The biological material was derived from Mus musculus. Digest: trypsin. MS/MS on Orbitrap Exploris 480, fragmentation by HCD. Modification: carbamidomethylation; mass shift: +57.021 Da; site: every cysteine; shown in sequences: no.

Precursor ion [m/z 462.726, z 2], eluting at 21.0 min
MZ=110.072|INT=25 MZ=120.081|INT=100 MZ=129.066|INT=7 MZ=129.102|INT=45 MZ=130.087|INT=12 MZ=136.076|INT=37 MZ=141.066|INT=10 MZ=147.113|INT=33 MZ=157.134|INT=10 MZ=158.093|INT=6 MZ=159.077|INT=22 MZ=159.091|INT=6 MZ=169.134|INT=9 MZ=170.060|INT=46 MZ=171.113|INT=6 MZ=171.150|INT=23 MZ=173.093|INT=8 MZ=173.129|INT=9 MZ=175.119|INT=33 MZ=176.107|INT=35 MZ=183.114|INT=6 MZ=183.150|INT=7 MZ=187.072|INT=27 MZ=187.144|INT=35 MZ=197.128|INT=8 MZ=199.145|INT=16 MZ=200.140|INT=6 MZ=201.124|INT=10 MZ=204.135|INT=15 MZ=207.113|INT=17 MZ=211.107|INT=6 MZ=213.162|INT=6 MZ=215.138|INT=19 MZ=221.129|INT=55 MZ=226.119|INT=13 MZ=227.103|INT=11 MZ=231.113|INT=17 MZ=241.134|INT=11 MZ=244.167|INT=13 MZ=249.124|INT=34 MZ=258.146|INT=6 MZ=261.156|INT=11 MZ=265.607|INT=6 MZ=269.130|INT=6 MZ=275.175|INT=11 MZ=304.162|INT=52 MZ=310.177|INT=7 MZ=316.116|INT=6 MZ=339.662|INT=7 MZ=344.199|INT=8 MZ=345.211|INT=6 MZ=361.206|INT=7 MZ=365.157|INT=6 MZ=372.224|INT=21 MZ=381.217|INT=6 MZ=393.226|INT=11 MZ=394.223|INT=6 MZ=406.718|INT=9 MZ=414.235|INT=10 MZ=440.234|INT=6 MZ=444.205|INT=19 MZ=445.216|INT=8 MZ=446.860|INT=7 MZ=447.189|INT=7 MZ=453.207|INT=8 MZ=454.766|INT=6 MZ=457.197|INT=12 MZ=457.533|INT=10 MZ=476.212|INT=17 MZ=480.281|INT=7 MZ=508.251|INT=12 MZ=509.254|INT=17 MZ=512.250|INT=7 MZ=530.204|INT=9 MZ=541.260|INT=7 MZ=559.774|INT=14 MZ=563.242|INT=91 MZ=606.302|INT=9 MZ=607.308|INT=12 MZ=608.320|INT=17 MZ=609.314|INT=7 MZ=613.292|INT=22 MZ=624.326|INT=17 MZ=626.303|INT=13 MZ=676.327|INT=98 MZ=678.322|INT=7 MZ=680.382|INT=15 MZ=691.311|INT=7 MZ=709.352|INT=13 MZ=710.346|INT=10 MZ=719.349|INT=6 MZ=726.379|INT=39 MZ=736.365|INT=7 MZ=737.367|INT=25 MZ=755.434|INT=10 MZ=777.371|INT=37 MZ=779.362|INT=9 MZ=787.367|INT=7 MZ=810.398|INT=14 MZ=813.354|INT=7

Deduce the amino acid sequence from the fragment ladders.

Precursor m/z 462.726, charge 2+, neutral mass 923.437 Da.

y ions, from the C-terminus, starting at water plus a proton (19.018):
y1 175.119: +156.101 = R
y2 304.162: +129.043 = E
y4 476.212: +172.050 = a gap that could be D + G
y5 563.242: +87.030 = S
y6 676.327: +113.085 = L/I
y7 777.371: +101.044 = T
The whole peptide (MH+) lies 147.07 above the last y ion, matching F

The steps fix FTLS<172.050>ER, where a mass stands for residues that they leave open. Any L could be I.

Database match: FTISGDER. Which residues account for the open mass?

GD accounts for the 172.050 gap (calc. 172.048).
Its calculated mass is 923.435 Da, and the precursor gives 923.437.

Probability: 0.99
Peak identities: y1 = 175.119; y2 = 304.162; y4 = 476.212; y5 = 563.242; y6 = 676.327; y7 = 777.371; b2 = 249.124; y1-NH3 = 158.093; b2-H2O = 231.113; b3-H2O = 344.199; a2 = 221.129; internal-ISG = 258.146; F immonium = 120.081